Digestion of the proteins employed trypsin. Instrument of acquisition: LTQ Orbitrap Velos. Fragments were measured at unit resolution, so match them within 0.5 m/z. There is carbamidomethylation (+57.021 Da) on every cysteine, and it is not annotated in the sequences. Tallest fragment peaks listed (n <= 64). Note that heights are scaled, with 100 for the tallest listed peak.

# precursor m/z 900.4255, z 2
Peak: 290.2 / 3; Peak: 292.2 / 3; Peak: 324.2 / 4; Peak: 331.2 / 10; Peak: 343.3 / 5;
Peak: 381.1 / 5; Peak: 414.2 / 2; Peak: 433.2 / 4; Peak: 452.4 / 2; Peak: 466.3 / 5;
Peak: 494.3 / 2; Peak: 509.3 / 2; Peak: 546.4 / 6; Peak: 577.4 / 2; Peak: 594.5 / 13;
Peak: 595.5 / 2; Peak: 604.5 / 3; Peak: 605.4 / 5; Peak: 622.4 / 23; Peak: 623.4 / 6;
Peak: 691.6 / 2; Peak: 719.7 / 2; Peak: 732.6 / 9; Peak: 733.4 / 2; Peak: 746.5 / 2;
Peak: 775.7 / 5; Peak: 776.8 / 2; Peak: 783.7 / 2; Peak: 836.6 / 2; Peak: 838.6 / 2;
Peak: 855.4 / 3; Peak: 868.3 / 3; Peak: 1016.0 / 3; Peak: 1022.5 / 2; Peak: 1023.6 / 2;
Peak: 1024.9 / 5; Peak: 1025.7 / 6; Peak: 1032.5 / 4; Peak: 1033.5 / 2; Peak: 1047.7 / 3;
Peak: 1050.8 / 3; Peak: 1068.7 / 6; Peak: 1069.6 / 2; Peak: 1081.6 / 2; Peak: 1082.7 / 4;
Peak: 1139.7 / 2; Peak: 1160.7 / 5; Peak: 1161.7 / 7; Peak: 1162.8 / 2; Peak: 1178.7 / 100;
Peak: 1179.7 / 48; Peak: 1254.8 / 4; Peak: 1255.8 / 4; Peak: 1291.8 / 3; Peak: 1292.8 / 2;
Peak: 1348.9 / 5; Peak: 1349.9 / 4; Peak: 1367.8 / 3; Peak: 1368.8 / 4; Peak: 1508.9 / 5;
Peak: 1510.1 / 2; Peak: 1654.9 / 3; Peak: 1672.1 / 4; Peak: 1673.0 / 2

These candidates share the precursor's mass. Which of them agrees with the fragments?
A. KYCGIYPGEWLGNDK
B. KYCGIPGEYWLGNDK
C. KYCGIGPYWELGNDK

Selected: B, KYCGIPGEYWLGNDK.

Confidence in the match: near certain
Assigned peaks: b2 = 292.2 | y4 = 433.2 | b3 = 452.4 | b4 = 509.3 | y5 = 546.4 | a5 = 594.5 | b5-H2O = 604.5 | b5-NH3 = 605.4 | b5 = 622.4 | b5 isotope = 623.4 | b6 = 719.7 | y6 = 732.6 | y6 isotope = 733.4 | y14 2+ = 836.6 | b9-H2O = 1050.8 | b9 = 1068.7 | b9 isotope = 1069.6 | y9 = 1081.6 | y10-H2O = 1160.7 | y10-NH3 = 1161.7 | y10-NH3 isotope = 1162.8 | y10 = 1178.7 | y10 isotope = 1179.7 | b10 = 1254.8 | b10 isotope = 1255.8 | y11 = 1291.8 | y11 isotope = 1292.8 | y12 = 1348.9 | b11 = 1367.8 | y13 = 1508.9 | y13 isotope = 1510.1 | y14-NH3 = 1654.9 | y14 = 1672.1 | y14 isotope = 1673.0